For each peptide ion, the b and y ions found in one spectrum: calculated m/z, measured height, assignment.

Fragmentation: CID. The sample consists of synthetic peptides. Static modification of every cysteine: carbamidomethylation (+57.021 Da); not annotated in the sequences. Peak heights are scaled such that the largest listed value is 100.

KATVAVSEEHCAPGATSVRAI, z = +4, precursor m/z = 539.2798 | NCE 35
180.124	1	y3++
200.139	3	b2+
203.139	1	y2+
229.658	1	y4++
236.150	1	b5++
273.174	11	y5++
285.684	1	b6++
301.187	1	b3+
323.698	28	y6++
329.200	2	b7++
359.216	22	y7++
359.240	22	y3+
400.255	3	b4+
404.861	3	b11+++
413.880	2	y12+++
436.253	8	y9++
456.894	3	y13+++
458.243	59	b9++
458.309	59	y4+
460.891	4	b13+++
471.293	11	b5+
471.772	11	y10++
479.898	7	b14+++
503.577	21	b15+++
537.259	1	b16+++
545.341	56	y5+
566.270	15	b17+++
570.361	9	b6+
599.293	10	b18+++
606.788	11	b11++
620.317	2	y12++
642.306	100	b12++
646.388	37	y6+
651.327	11	b19+++
652.327	4	y19+++
657.393	5	b7+
675.006	18	b20+++
676.006	18	y20+++
684.838	2	y13++
690.832	2	b13++
717.425	3	y7+
719.343	59	b14++
749.359	2	y14++
754.862	92	b15++
774.447	4	y8+
786.436	13	b8+
805.386	26	b16++
842.410	1	y16++
848.902	2	b17++
898.436	1	b18++
915.478	4	b9+
927.462	1	y18++
942.537	1	y10+
976.486	1	b19++
1013.505	1	y20++
1052.537	1	b10+
1102.567	1	y11+
1212.568	1	b11+
1239.626	1	y12+
1283.605	1	b12+
1380.658	1	b13+

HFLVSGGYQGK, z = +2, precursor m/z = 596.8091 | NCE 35
204.134	2	y2+
285.135	51	b2+
305.153	1	y6++
332.193	2	y3+
348.669	1	y7++
349.685	1	b7++
398.203	13	y8++
398.219	13	b3+
431.216	1	b8++
495.246	2	b9++
495.256	2	y4+
497.287	21	b4+
523.756	1	b10++
528.280	1	y10++
552.278	3	y5+
584.319	4	b5+
609.299	11	y6+
641.341	1	b6+
696.331	45	y7+
698.362	4	b7+
795.400	48	y8+
861.425	5	b8+
908.484	100	y9+
989.484	8	b9+
1046.505	3	b10+
1055.552	29	y10+

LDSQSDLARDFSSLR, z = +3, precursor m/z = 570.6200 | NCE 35
175.119	1	y1+
229.118	8	b2+
288.203	1	y2+
305.171	1	y5++
316.150	1	b3+
362.685	1	y6++
375.235	1	y3+
440.735	4	y7++
444.209	1	b4+
462.267	5	y4+
476.254	5	y8++
493.749	1	b9++
531.241	1	b5+
532.796	9	y9++
551.262	2	b10++
590.309	8	y10++
609.336	2	y5+
624.796	3	b11++
633.826	37	y11++
646.268	1	b6+
668.312	1	b12++
697.855	9	y12++
711.828	1	b13++
724.362	2	y6+
741.371	100	y13++
759.352	1	b7+
768.370	1	b14++
798.884	23	y14++
830.389	1	b8+
986.490	1	b9+
1064.585	1	y9+
1101.517	1	b10+

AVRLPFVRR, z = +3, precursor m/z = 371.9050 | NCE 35
164.111	2	b3++
166.114	2	y2++
171.113	15	b2+
175.119	100	y1+
215.648	12	y3++
220.653	4	b4++
269.179	44	b5++
289.182	5	y4++
327.214	33	b3+
331.220	19	y2+
337.708	50	y5++
342.713	34	b6++
392.247	5	b7++
394.250	52	y6++
430.288	22	y3+
440.298	50	b4+
470.298	83	b8++
472.301	12	y7++
521.835	6	y8++
537.351	2	b5+
577.357	6	y4+
674.410	8	y5+
684.419	26	b6+
783.488	12	b7+
787.494	1	y6+

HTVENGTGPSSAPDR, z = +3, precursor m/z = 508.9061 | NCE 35
145.577	1	y2++
175.119	3	y1+
194.103	2	y3++
229.622	1	y4++
234.116	1	b4++
239.114	1	b2+
273.138	1	y5++
290.146	1	y2+
291.138	1	b5++
316.654	1	y6++
319.648	1	b6++
338.182	4	b3+
365.180	100	y7++
370.172	15	b7++
387.199	60	y3+
393.691	76	y8++
398.683	12	b8++
444.215	6	y9++
447.209	4	b9++
458.236	37	y4+
467.225	3	b4+
472.725	13	y10++
490.725	76	b10++
529.747	2	y11++
534.241	14	b11++
545.268	29	y5+
569.760	40	b12++
581.268	5	b5+
594.268	1	y12++
618.286	1	b13++
632.300	9	y6+
638.289	7	b6+
643.802	2	y13++
675.800	2	b14++
694.326	2	y14++
729.353	32	y7+
739.337	41	b7+
786.374	10	y8+
796.358	38	b8+
887.422	1	y9+
893.411	1	b9+
944.443	1	y10+
980.443	1	b10+
1067.475	1	b11+
1138.512	1	b12+

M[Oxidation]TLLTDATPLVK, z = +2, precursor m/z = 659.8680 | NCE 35
246.181	1	y2+
249.090	27	b2+
314.705	1	y6++
359.265	1	y3+
362.174	28	b3+
372.219	1	y7++
422.742	1	y8++
456.318	43	y4+
475.258	26	b4+
479.284	1	y9++
535.826	1	y10++
557.366	16	y5+
576.306	9	b5+
586.350	1	y11++
628.403	18	y6+
691.333	6	b6+
743.430	36	y7+
762.370	6	b7+
844.477	100	y8+
863.418	17	b8+
957.562	76	y9+
960.471	1	b9+
1070.646	23	y10+
1073.555	2	b10+
1171.693	2	y11+
1172.623	11	b11+

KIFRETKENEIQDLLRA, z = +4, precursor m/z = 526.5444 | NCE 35
180.124	1	y3++
182.457	1	b4+++
195.131	1	b3++
225.471	2	b5+++
242.186	2	b2+
246.156	7	y2+
259.154	1	b6+++
273.182	1	b4++
301.852	1	b7+++
337.703	1	b5++
344.866	1	b8+++
359.240	37	y3+
414.751	13	y7++
425.895	4	b10+++
443.577	23	y11+++
452.274	32	b7++
472.324	29	y4+
477.260	1	y12+++
516.795	1	b8++
520.274	1	y13+++
536.293	1	y9++
545.356	51	b4+
573.817	5	b9++
587.351	100	y5+
621.330	39	y15+++
638.338	19	b10++
659.025	29	y16+++
664.862	1	y11++
672.041	10	b16+++
674.398	1	b5+
694.880	41	b11++
715.386	100	y12++
715.410	100	y6+
758.910	6	b12++
775.446	2	b6+
779.907	1	y13++
816.423	16	b13++
828.494	2	y7+
872.965	2	b14++
903.541	1	b7+
931.492	1	y15++
957.536	1	y8+
1032.584	1	b8+
1071.579	1	y9+
1146.627	1	b9+
1200.622	1	y10+
1275.669	1	b10+
1388.753	1	b11+

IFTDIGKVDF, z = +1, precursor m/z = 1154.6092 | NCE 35
362.207	1	b3+
380.182	3	y3+
477.234	10	b4+
508.277	5	y4+
565.298	18	y5+
590.318	9	b5+
647.340	9	b6+
678.382	19	y6+
775.435	17	b7+
793.409	6	y7+
874.503	100	b8+
894.457	6	y8+
989.530	56	b9+
1041.525	1	y9+

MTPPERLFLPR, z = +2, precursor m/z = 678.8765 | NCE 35
233.095	2	b2+
272.172	12	y2+
330.148	1	b3+
356.676	2	b6++
385.256	6	y3+
401.258	22	y6++
413.218	2	b7++
427.201	2	b4+
486.752	1	b8++
514.306	5	y8++
532.324	18	y4+
543.294	3	b9++
556.244	1	b5+
562.832	100	y9++
591.821	5	b10++
613.356	9	y10++
645.408	12	y5+
712.345	5	b6+
801.509	5	y6+
825.429	2	b7+
930.552	1	y7+
972.497	4	b8+
1027.605	3	y8+
1085.581	19	b9+
1124.657	4	y9+
1182.634	10	b10+
1225.705	1	y10+

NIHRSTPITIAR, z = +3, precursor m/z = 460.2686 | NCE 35
175.119	9	y1+
183.100	19	b3++
228.134	20	b2+
230.648	3	y4++
246.156	9	y2+
261.151	5	b4++
287.190	1	y5++
359.240	18	y3+
365.193	6	b3+
403.717	13	b7++
429.756	3	y8++
460.259	3	b8++
460.288	3	y4+
510.783	14	b9++
521.294	3	b4+
567.325	22	b10++
573.372	20	y5+
602.844	4	b11++
608.326	4	b5+
670.425	100	y6+
709.374	56	b6+
771.472	2	y7+
806.427	1	b7+
858.504	3	y8+
919.511	2	b8+
1020.559	1	b9+